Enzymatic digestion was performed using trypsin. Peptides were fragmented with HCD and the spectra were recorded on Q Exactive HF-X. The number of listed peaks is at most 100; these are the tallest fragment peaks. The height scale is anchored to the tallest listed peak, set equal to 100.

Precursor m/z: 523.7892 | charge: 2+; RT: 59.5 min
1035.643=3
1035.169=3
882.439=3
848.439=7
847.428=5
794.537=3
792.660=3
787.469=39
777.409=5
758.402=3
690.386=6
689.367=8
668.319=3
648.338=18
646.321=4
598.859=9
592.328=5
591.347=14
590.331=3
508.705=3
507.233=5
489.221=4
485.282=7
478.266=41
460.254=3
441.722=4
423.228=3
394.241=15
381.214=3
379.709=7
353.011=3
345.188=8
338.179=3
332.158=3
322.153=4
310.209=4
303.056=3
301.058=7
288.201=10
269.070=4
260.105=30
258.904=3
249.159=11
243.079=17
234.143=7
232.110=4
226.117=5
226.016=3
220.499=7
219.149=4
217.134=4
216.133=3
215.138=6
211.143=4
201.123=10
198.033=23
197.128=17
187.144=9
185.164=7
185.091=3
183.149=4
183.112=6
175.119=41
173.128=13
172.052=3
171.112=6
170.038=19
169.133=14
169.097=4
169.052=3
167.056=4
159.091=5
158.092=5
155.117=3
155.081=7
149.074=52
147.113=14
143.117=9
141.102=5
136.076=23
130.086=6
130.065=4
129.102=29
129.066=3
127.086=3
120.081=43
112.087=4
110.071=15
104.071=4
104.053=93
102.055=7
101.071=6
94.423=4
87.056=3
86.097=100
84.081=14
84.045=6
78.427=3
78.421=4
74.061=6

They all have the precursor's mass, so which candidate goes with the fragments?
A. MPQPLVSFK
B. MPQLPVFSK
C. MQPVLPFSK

The peptide is MQPVLPFSK (C). Matches (b and y ions) = 2 for A, 3 for B and 8 for C.

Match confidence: confident
Peaks accounted for: [(84.045, "imm. Q-NH3"), (84.081, "imm. K-NH3"), (86.097, "imm. L/I"), (101.071, "imm. Q"), (104.053, "imm. M"), (120.081, "imm. F"), (129.102, "y1-H2O"), (130.086, "y1-NH3"), (147.113, "y1"), (169.133, "int PV-CO"), (183.149, "int LP-CO"), (197.128, "int PV"), (211.143, "int LP"), (216.133, "y2-H2O"), (226.117, "int QP"), (232.110, "a2"), (234.143, "y2"), (243.079, "b2-NH3"), (260.105, "b2"), (310.209, "int PVL"), (332.158, "int PFS"), (381.214, "y3"), (394.241, "y7++"), (460.254, "y4-H2O"), (478.266, "y4"), (591.347, "y5"), (787.469, "y7")]